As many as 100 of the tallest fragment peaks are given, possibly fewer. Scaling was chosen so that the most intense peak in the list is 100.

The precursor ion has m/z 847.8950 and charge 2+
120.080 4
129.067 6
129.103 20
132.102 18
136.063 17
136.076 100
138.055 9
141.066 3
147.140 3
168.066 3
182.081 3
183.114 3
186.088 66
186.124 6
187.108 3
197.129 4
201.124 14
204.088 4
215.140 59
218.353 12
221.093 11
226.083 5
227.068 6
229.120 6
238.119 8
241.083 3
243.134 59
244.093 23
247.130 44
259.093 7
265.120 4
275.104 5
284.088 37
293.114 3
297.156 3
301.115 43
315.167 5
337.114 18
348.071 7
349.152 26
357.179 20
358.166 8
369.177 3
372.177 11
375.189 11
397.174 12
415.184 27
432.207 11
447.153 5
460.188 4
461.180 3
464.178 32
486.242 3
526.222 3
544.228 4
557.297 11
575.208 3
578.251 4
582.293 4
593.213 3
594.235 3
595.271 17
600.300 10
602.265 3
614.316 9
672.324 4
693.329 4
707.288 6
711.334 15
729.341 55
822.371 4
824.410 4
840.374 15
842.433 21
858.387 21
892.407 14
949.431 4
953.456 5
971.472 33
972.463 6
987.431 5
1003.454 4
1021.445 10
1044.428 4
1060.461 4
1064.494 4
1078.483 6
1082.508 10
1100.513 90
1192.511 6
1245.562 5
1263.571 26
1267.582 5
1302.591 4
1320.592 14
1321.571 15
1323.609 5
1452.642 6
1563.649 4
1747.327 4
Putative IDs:
1) LEEGKGDLEEYGQDL, 99%
Modified residues: none
Elemental formula: C72H111N17O30
Matched intensity: 71%
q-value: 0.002
Protein: Nicotinamide phosphoribosyltransferase (NAMPT, P43490)
Position in protein: 443-457
Order not shown by the fragments: L1-E2, G4-K5
Assignments:
136.076,immonium Y
1100.513,b10+
186.088,internal GQ
243.134,b2+
215.140,a2+
729.341,b7+
247.130,y2+
301.115,internal GQD
971.472,b9+
464.178,internal YGQD
415.184,y4-NH3+
1263.571,b11+
349.152,internal YGQ
244.093,internal QD
842.433,b8+
357.179,y3-H2O+
132.102,y1+
595.271,y5+
711.334,b7-H2O+
1320.592,b12+
221.093,internal YG
375.189,y3+
557.297,b5+
372.177,b3+
432.207,y4+
1082.508,b10-H2O+
614.316,b6+
358.166,y3-NH3+
259.093,internal EE
1452.642,y13+
707.288,y6-NH3+
229.120,y2-H2O+
186.124,internal GK
1245.562,b11-H2O+
953.456,b9-H2O+
315.167,internal EGK
275.104,internal EY-H2O
1323.609,y12+
824.410,b8-H2O+
265.120,internal EY-CO
578.251,y5-NH3+
949.431,y8-NH3+
1302.591,b12-H2O+
293.114,internal EY
486.242,b9++
297.156,internal EGK-H2O
241.083,internal EE-H2O

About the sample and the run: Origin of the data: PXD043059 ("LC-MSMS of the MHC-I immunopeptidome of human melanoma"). Species: Homo sapiens. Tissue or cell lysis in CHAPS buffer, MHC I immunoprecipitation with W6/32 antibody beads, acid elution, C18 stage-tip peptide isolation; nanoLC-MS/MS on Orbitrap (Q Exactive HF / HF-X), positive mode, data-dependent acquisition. Experimental condition: extract: MHC class I immunoprecipitated peptides. Measurement was carried out with no protease digestion.